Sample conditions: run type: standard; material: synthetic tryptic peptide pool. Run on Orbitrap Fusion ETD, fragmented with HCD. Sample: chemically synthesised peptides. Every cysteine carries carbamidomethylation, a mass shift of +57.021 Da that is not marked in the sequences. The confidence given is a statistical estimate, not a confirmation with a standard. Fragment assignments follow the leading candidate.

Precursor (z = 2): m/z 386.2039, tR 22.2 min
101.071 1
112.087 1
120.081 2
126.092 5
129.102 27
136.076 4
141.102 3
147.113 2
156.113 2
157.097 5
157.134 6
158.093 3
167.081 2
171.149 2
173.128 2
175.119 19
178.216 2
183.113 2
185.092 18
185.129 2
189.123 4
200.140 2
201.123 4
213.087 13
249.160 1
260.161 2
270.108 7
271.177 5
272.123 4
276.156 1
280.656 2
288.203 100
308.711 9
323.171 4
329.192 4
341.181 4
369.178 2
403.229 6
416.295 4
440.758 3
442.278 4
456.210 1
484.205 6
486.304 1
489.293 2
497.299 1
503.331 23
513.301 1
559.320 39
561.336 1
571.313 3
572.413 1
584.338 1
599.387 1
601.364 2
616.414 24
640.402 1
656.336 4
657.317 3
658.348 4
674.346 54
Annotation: y1 (175.119), y2 (288.203), y3 (403.229), y5 (571.313), y6 (658.348), b4 (369.178), b5 (484.205), y1-NH3 (158.093), y2-NH3 (271.177), a4 (341.181), a5 (456.210), R-NH3 immonium (112.087)
Call: [Acetyl]-ASPADLR
Confidence in the match: 0.85
Lower-ranked matches: something unlisted - 0.15
Calculated monoisotopic mass: 770.3923 Da
Mass error: +1.3 ppm
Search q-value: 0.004
Order not fixed by the main ion series: P3-A4